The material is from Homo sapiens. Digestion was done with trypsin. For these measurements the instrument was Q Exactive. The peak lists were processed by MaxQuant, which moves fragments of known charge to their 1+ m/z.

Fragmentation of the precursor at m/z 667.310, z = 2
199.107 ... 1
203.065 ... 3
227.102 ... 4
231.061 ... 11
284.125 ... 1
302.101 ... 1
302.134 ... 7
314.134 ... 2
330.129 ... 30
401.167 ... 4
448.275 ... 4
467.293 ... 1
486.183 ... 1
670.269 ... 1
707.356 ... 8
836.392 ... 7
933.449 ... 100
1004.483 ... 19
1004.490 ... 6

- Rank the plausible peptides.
  DDVAPESGDTTVK
Assignment confidence: 0.99

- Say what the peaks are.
  933.45 y9, 330.13 b3, 231.06 b2, 707.36 y7, 302.13 a3, 836.39 y8, 1004.49 y10, 401.17 b4, 227.10 int(PE), 448.28 y4, 203.07 a2, 314.13 int(PES), 486.18 int(PESGD), 199.11 int(PE-CO)

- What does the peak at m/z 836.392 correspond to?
  Peak at m/z 836.392, assigned y8: the last 8 residues (ESGDTTVK), charge 1+.

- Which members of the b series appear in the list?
  b2, b3 and b4.

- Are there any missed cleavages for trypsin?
  None.

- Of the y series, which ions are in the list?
  y4, y7, y8, y9 and y10.